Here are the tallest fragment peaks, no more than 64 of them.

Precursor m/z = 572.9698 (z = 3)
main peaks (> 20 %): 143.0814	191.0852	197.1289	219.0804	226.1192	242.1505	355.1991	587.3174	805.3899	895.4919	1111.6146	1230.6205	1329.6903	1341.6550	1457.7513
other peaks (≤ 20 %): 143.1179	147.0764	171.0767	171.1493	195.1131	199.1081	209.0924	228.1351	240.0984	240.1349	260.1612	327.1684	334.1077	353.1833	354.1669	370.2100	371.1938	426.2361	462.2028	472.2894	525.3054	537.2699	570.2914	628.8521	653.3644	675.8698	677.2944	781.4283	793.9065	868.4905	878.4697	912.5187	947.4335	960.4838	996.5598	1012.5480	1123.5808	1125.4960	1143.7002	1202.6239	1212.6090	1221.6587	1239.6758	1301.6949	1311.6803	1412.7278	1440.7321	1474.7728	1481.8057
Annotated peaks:
a2 191.0852
b2 219.0804
y2-18 242.1505
y2 260.1612
b3 334.1077
internal KPE 355.1991
y3-18 370.2100
y3-17 371.1938
internal PEKA 426.2361
b4 462.2028
internal KTNK 472.2894
internal PEKAV 525.3054
internal PEKAVQ 653.3644
b6 677.2944
b7 805.3899
y8-17 895.4919
y8 912.5187
a11 1202.6239
b11-18 1212.6090
b11 1230.6205
a12 1301.6949
b12-18 1311.6803
b12 1329.6903
b13-17 1440.7321
b13 1457.7513
y13-17 1481.8057
First choice: SMDKTNKPEKAVQQL [99%]
Mods: none | Molecular formula: C72H125N21O25S | Calculated mass: 1715.8876 Da | Matched intensity: 49% | Protein: Synaptonemal complex protein 4 (syp-4, Q9N5K3) | Position in protein: 274-288 | Taxon: Caenorhabditis elegans | Termini: one end was not made by the enzyme

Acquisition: Sample: Caenorhabditis elegans. Sample details: strain: syp-4::ha(ie29); gfp::cosa-1(meIs8); genotype: HA-tagged SYP-4, GFP-tagged COSA-1; material: meiotic nuclei from germline; time: young adult (48 hours after L1); medium: peptone-enriched nematode growth medium with E. coli OP50; treatment: bait: anti-HA antibody (SYP-4::HA); extract: anti-HA immunoprecipitation, in-gel digestion. Proteolytic enzyme: chymotrypsin.